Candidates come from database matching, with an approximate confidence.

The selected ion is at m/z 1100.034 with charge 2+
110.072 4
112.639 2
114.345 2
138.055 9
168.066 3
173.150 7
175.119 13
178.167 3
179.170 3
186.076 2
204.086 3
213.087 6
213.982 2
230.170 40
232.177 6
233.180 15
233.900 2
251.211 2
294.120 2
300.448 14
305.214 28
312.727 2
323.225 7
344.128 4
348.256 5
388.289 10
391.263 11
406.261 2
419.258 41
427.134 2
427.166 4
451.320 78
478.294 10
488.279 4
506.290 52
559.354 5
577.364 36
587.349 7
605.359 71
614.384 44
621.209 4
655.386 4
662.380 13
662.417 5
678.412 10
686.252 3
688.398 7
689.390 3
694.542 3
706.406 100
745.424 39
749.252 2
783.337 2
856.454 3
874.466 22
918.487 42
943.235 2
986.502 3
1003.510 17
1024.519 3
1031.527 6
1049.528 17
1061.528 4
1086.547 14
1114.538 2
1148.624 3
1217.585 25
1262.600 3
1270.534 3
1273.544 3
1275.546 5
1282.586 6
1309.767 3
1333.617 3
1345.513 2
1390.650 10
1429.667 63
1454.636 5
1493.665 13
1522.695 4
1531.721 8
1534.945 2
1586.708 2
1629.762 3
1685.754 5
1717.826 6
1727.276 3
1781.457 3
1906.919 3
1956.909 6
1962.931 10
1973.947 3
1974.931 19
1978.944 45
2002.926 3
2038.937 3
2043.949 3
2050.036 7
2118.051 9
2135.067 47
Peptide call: [TMTpro]-NSVTPDMM[Oxidation]EEMYK[TMTpro] (confidence 0.98)
Elemental formula: C81[13C]14H153N17[15N]4O31S3; Intensity explained: 63%; Bond coverage: 11 of 12; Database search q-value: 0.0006
Fragment matches: {"b4": 706.406, "y1": 451.320, "b3": 605.359, "y9-CH4SO": 1429.667, "b2": 506.290, "y2": 614.384, "b6": 918.487, "b1": 419.258, "y3": 745.424, "a3": 577.364, "intact tag": 305.214, "y7-CH4SO": 1217.585, "y4": 874.466, "y5": 1003.510, "b7": 1049.528, "y6-CH4SO": 1086.547, "y9": 1493.665, "a1": 391.263, "a2": 478.294, "b10-CH4SO": 1390.650, "a4": 678.412, "b3-H2O": 587.349, "b4-H2O": 688.398, "int. PD": 213.087, "b10": 1454.636, "b2-H2O": 488.279, "int. PDM": 344.128, "y4-H2O": 856.454, "int. PDMM[Oxidation]EE": 749.252}

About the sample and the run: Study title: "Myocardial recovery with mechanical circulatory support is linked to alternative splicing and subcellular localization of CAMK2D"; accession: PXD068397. Sample organism: Homo sapiens. The protease used was trypsin. Measurements were performed with Q Exactive HF-X as the instrument. Note that fragments of known charge are reported as if singly charged.